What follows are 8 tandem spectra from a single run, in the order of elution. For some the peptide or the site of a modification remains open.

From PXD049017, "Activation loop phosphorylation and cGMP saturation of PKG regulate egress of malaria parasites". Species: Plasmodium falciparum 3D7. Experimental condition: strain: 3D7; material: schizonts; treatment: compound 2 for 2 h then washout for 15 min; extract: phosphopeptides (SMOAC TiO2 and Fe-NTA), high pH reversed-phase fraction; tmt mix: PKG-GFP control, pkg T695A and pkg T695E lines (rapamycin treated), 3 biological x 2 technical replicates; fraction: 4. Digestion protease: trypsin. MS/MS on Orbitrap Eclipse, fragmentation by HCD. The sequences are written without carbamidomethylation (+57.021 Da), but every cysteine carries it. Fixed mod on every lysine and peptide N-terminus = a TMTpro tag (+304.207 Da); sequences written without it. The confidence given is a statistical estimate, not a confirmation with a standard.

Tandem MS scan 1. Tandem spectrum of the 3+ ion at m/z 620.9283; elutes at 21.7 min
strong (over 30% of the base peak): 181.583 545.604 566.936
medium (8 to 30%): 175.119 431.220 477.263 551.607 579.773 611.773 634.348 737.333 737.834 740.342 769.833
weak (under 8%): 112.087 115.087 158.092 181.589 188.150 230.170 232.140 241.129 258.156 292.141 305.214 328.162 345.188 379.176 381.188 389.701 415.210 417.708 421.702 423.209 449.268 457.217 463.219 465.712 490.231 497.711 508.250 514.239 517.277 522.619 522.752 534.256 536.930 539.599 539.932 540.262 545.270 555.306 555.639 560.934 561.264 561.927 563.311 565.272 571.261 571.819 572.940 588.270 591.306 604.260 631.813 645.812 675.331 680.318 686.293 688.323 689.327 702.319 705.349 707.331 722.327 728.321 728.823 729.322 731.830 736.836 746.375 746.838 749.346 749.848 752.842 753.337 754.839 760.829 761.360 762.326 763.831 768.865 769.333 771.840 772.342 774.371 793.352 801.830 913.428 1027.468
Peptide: GDNNS[Phospho]M[Oxidation]RGGYSM[Oxidation]R, probability 0.90
Assignments:
175.119	y1
686.293	y6
421.702	y7(2+)
477.263	b2
591.306	b3
705.349	b4
158.092	y1-NH3
258.156	y2-CH4SO
345.188	y3-CH4SO
508.250	y4-CH4SO
565.272	y5-CH4SO
389.701	y7-CH4SO(2+)
688.323	b4-NH3
774.371	b5-H3PO4
449.268	a2
563.311	a3
588.270	prec-H3PO4(3+)
112.087	immonium R-NH3
305.214	cleaved tag

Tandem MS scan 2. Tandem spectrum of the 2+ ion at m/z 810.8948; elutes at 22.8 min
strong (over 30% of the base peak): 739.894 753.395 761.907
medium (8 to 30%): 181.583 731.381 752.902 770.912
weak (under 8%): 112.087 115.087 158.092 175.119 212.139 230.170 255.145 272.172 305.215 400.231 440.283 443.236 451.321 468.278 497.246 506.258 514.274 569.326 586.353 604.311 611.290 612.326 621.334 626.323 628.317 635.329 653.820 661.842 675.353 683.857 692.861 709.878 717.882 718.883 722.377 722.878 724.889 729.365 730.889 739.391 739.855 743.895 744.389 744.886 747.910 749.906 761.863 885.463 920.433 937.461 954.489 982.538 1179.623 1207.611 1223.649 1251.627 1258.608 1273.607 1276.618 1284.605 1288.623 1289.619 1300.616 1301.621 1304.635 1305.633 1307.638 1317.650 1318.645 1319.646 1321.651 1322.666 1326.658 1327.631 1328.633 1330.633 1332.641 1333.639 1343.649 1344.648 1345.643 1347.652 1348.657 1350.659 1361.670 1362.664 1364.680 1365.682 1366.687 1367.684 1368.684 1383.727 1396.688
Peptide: YTS[Phospho]RTNNQPR, probability 0.98
Assignments:
175.119	y1
272.172	y2
400.231	y3
514.274	y4
628.317	y5
729.365	y6
885.463	y7
443.236	y7(2+)
468.278	b1
569.326	b2
158.092	y1-NH3
255.145	y2-NH3
954.489	y8-H3PO4
626.323	b8-H3PO4(2+)
440.283	a1
761.907	prec-H3PO4(2+)
112.087	immonium R-NH3
305.215	cleaved tag

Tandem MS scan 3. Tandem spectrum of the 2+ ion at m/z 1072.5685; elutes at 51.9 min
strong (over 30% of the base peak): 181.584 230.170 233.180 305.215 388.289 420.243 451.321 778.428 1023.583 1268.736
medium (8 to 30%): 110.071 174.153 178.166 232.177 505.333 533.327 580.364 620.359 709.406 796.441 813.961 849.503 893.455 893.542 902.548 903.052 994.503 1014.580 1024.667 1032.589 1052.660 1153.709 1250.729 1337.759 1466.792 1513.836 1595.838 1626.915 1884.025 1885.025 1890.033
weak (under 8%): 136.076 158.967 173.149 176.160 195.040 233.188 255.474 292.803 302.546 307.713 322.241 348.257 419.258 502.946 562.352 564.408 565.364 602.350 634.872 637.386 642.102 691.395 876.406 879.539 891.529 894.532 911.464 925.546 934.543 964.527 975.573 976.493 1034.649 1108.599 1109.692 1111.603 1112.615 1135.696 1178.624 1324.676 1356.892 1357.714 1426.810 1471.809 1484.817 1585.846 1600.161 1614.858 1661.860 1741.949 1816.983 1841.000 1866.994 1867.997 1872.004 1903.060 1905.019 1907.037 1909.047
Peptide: DISKTDS[Phospho]EEK, probability 0.99
Assignments:
451.321	y1
580.364	y2
709.406	y3
876.406	y4
420.243	b1
533.327	b2
620.359	b3
1052.660	b4
1153.709	b5
1268.736	b6
634.872	b6(2+)
562.352	y2-H2O
691.395	y3-H2O
778.428	y4-H3PO4
893.455	y5-H3PO4
994.503	y6-H3PO4
1426.810	y7-H3PO4
1513.836	y8-H3PO4
1626.915	y9-H3PO4
813.961	y9-H3PO4(2+)
602.350	b3-H2O
1034.649	b4-H2O
1135.696	b5-H2O
1250.729	b6-H2O
1337.759	b7-H3PO4
1466.792	b8-H3PO4
1595.838	b9-H3PO4
505.333	a2
1024.667	a4
1023.583	prec-H3PO4(2+)
305.215	cleaved tag

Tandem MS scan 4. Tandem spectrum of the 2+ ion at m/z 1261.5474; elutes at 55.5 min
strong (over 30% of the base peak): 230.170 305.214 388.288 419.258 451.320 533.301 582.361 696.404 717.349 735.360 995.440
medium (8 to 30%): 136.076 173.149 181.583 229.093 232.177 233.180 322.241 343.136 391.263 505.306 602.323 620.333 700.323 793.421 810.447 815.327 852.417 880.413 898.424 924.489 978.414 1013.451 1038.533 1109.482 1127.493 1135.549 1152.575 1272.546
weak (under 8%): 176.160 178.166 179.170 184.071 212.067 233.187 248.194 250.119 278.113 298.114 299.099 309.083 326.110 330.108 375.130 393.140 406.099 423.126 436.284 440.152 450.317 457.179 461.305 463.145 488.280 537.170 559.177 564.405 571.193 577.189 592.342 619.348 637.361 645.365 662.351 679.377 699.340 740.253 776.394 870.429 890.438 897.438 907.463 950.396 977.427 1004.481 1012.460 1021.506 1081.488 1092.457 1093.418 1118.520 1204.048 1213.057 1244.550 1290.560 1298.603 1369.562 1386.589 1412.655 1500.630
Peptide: NNS[Phospho]DYDNYNNNNNMK, probability 0.99
Assignments:
451.320	y1
582.361	y2
696.404	y3
810.447	y4
924.489	y5
1038.533	y6
1152.575	y7
419.258	b1
533.301	b2
815.327	b4
1093.418	b6
679.377	y3-NH3
793.421	y4-NH3
907.463	y5-NH3
1021.506	y6-NH3
1135.549	y7-NH3
1298.603	y8-NH3
1412.655	y9-NH3
602.323	b3-H3PO4
717.349	b4-H3PO4
880.413	b5-H3PO4
995.440	b6-H3PO4
1109.482	b7-H3PO4
1272.546	b8-H3PO4
1386.589	b9-H3PO4
1500.630	b10-H3PO4
391.263	a1
505.306	a2
229.093	NN internal
250.119	NY-CO internal
278.113	NY internal
343.136	NNN internal
393.140	YDN internal
457.179	NNNN internal
136.076	immonium Y
305.214	cleaved tag

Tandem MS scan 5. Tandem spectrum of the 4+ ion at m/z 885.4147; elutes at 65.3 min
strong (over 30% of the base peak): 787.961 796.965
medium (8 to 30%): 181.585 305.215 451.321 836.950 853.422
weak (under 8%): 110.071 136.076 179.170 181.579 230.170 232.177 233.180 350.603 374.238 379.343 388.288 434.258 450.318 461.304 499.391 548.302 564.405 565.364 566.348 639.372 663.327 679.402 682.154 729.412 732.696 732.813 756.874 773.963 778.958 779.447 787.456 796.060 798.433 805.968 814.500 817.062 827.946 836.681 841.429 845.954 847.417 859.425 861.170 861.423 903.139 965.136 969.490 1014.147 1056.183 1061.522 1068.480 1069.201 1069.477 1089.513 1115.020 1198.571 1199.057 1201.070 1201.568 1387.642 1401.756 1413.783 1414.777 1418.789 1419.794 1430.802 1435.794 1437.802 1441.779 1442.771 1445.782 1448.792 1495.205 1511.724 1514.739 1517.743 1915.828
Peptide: ENDQYDEKRS[Phospho]IQYNGNS[Phospho]YDK, probability 0.55; alternatively ENDQYDEKRSIQY[Phospho]NGNS[Phospho]YDK, probability 0.30
Assignments (first sequence):
451.321	y1
566.348	y2
729.412	y3
434.258	b1
548.302	b2
663.327	b3
1069.477	b6
798.433	y4-H3PO4
969.490	y6-H3PO4
136.076	immonium Y
305.215	cleaved tag

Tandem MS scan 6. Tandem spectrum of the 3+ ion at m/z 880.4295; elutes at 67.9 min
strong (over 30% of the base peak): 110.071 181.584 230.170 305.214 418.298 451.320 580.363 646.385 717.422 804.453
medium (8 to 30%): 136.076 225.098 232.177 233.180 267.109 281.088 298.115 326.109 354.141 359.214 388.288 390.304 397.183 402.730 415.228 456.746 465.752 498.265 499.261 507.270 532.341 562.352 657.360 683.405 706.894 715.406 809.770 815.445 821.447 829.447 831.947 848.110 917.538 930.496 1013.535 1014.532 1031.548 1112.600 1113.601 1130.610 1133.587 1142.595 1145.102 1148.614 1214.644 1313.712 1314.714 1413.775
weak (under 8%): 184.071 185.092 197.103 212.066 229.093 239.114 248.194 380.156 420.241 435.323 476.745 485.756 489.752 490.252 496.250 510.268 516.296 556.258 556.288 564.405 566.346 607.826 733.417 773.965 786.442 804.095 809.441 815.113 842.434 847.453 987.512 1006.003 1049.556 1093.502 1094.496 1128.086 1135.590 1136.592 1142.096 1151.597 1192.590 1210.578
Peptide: INNSNT[Phospho]TVVS[Phospho]NNISHEK, probability 0.80; alternatively INNS[Phospho]NTTVVS[Phospho]NNISHEK, probability 0.15
Assignments (first sequence):
451.320	y1
580.363	y2
717.422	y3
359.214	y3(2+)
804.453	y4
402.730	y4(2+)
917.538	y5
516.296	y6(2+)
418.298	b1
532.341	b2
646.385	b3
733.417	b4
847.453	b5
562.352	y2-H2O
786.442	y4-H2O
1214.644	y8-H3PO4
607.826	y8-H3PO4(2+)
1313.712	y9-H3PO4
657.360	y9-H3PO4(2+)
706.894	y10-H3PO4(2+)
715.406	b4-H2O
829.447	b5-H2O
930.496	b6-H3PO4
1031.548	b7-H3PO4
1130.610	b8-H3PO4
1210.578	b8-H2O
390.304	a1
197.103	SH-CO internal
225.098	SH internal
229.093	NN internal
239.114	HE-CO internal
267.109	HE internal
354.141	SHE internal
110.071	immonium H
305.214	cleaved tag
1314.714	y9-H3PO4 isotope

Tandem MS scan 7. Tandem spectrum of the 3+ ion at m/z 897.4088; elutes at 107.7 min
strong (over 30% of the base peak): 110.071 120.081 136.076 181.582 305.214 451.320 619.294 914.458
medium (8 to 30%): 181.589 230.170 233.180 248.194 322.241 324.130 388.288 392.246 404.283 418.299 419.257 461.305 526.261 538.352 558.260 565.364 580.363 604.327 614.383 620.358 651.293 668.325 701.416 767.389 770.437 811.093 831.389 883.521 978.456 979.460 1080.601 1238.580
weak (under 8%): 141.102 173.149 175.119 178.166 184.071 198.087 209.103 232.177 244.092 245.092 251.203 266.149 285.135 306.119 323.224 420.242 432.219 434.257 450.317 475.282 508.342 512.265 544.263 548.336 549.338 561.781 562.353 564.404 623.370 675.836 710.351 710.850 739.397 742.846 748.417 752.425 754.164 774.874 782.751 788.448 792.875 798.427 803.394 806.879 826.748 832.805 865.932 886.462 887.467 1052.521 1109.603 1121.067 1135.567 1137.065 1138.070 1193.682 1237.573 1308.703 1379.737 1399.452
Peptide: SM[Oxidation]EYFHADIS[Phospho]QIS[Phospho]SYK, probability 0.98
Assignments:
451.320	y1
614.383	y2
701.416	y3
392.246	b1
668.325	b3
831.389	b4
978.456	b5
558.260	b6(2+)
651.293	b8(2+)
770.437	y4-H3PO4
883.521	y5-H3PO4
475.282	b2-CH4SO
604.327	b3-CH4SO
767.389	b4-CH4SO
914.458	b5-CH4SO
1237.573	b8-CH4SO
803.394	a4
324.130	HAD internal
110.071	immonium H
120.081	immonium F
136.076	immonium Y
305.214	cleaved tag
979.460	b5 isotope
1238.580	b8-CH4SO isotope

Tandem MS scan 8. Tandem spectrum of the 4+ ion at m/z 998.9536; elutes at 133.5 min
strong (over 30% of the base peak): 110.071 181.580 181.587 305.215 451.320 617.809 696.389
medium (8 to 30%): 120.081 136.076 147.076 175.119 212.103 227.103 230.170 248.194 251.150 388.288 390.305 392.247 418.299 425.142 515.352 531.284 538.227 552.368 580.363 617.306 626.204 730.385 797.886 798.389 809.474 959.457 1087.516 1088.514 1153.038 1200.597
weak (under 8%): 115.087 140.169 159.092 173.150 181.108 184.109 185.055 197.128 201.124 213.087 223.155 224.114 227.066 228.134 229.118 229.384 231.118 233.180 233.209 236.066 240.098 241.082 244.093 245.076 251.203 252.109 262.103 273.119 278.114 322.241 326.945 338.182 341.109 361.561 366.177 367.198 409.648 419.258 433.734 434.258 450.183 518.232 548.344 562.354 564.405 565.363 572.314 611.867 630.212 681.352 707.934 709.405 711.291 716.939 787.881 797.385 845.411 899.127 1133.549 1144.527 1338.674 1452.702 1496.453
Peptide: IYDIHDGDIMDPNS[Phospho]DDDIINHIQNDIVNNDR, probability 0.90
Assignments:
175.119	y1
518.232	y4
617.306	y5
730.385	y6
845.411	y7
959.457	y8
1087.516	y9
1200.597	y10
418.299	b1
696.389	b3
809.474	b4
531.284	b6(2+)
273.119	y2-NH3
787.881	b11-H2O(2+)
390.305	a1
366.177	DIH internal
425.142	HDGD internal
110.071	immonium H
136.076	immonium Y
305.215	cleaved tag
1088.514	y9 isotope